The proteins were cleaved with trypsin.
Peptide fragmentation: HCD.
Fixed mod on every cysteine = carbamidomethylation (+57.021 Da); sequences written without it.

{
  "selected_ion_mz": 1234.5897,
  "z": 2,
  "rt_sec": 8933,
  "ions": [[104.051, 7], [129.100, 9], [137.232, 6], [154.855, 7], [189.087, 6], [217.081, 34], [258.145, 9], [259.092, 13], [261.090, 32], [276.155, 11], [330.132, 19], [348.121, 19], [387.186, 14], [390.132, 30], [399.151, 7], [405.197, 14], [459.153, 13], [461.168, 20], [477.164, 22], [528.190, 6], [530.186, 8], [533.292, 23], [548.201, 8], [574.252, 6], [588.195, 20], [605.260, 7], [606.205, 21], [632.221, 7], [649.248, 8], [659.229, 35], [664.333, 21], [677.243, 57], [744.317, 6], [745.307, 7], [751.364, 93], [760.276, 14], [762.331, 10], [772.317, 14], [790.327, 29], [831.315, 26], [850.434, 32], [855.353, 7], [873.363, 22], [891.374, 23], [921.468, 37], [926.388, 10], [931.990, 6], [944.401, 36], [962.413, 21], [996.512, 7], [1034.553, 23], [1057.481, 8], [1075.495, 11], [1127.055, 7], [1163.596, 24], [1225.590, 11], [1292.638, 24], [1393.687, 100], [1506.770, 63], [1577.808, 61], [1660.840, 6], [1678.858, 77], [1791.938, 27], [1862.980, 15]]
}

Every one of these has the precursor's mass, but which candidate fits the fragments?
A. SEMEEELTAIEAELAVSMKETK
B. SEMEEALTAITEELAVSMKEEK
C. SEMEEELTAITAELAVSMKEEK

Answer: B
Matched fragment ions of the b and y series: 7 for A, 27 for B and 16 for C.

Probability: 99%
Fragment annotation: 104.051 = imm(M), 189.087 = a(2), 217.081 = b(2), 258.145 = y(2)-H2O, 259.092 = EE internal, 261.090 = EM internal, 276.155 = y(2), 330.132 = EEA internal, 348.121 = b(3), 387.186 = y(3)-H2O, 390.132 = EME internal, 405.197 = y(3), 459.153 = b(4)-H2O, 461.168 = MEEA internal, 477.164 = b(4), 533.292 = y(4), 588.195 = b(5)-H2O, 606.205 = b(5), 649.248 = a(6), 659.229 = b(6)-H2O, 664.333 = y(5), 677.243 = b(6), 751.364 = y(6), 762.331 = a(7), 772.317 = b(7)-H2O, 790.327 = b(7), 850.434 = y(7), 873.363 = b(8)-H2O, 891.374 = b(8), 921.468 = y(8), 931.990 = y(17)^2, 944.401 = b(9)-H2O, 962.413 = b(9), 996.512 = y(18)^2, 1034.553 = y(9), 1057.481 = b(10)-H2O, 1075.495 = b(10), 1163.596 = y(10), 1225.590 = p-H2O^2, 1292.638 = y(11), 1393.687 = y(12), 1506.770 = y(13), 1577.808 = y(14), 1660.840 = y(15)-H2O, 1678.858 = y(15), 1791.938 = y(16), 1862.980 = y(17)